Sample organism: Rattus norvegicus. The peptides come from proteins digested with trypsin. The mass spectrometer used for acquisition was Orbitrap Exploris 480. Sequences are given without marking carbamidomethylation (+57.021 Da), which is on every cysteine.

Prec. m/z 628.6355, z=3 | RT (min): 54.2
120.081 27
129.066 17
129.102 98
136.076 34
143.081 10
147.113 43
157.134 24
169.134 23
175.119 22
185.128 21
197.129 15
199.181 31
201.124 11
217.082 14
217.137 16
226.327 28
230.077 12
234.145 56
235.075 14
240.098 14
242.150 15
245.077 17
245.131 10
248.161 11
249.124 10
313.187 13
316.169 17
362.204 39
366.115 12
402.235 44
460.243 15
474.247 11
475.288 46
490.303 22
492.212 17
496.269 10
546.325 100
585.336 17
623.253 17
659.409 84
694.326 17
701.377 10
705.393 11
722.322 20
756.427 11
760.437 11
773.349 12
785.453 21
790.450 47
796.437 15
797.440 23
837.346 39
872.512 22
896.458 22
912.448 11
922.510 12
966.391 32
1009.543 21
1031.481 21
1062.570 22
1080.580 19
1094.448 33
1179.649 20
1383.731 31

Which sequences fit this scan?
M(ox)SMKEVDEQMLAIQSK (good, 90%); or MSM(ox)KEVDEQMLAIQSK (speculative, 5%)

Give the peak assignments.
129.10 is y1-H2O+, 147.11 is y1+, 234.15 is y2+, 235.08 is b2+, 313.19 is internal AIQ, 316.17 is internal MLA, 362.20 is y3+, 366.12 is b3+, 475.29 is y4+, 546.33 is y5+, 623.25 is b5+, 659.41 is y6+, 694.33 is a6+, 722.32 is b6+, 773.35 is b7-CH4SO+, 790.45 is y7+, 837.35 is b7+, 966.39 is b8+, 1094.45 is b9+

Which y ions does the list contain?
y1, y2, y3, y4, y5, y6 and y7.

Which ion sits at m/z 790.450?
m/z: 790.450 | Ion: y7+ | Description: the last 7 residues (MLAIQSK), charge 1+

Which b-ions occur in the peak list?
b2, b3, b5, b6, b7, b8 and b9.

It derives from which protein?
Tubulin beta-3 chain (Tubb3, Q4QRB4), residues 321 to 336; number of other genes with the same peptide: 1.